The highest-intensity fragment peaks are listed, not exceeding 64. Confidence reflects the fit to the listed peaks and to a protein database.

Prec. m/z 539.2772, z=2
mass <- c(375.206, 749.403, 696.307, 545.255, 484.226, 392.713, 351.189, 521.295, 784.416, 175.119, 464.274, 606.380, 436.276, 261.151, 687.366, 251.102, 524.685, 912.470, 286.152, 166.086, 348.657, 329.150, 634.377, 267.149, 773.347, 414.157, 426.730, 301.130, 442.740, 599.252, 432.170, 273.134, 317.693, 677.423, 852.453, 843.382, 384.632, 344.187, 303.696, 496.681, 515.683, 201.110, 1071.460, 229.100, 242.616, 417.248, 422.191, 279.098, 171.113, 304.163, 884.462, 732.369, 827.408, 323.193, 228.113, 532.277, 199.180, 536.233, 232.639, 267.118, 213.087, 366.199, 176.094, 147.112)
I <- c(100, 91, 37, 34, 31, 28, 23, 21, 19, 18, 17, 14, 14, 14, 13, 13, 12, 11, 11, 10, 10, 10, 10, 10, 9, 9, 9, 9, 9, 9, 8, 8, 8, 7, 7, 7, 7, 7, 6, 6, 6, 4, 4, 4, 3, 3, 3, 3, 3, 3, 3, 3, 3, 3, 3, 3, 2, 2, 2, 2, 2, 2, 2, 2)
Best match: RGHIGLDYF
Match probability: 99%
Modifications: none; Elemental formula: C50H72N14O13; Explained intensity: 48%; Backbone bonds with an ion: 6 of 8; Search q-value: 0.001; Measured neutral mass: 1076.540 Da; Residues whose order the peaks leave open: R1-H3
Interpreted peaks:
- y1, 166.086
- y2, 329.150
- b3, 351.189
- b4, 464.274
- b4²⁺, 232.639
- b5, 521.295
- b5²⁺, 261.151
- b6, 634.377
- b6²⁺, 317.693
- b7, 749.403
- b7²⁺, 375.206
- b8, 912.470
- b7-H2O²⁺, 366.199
- a3, 323.193
- a4, 436.276
- a6, 606.380
- IG internal, 171.113
- DY-CO internal, 251.102
- DY internal, 279.098

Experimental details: Sampled organism(s): Arabidopsis thaliana. Protease used: trypsin.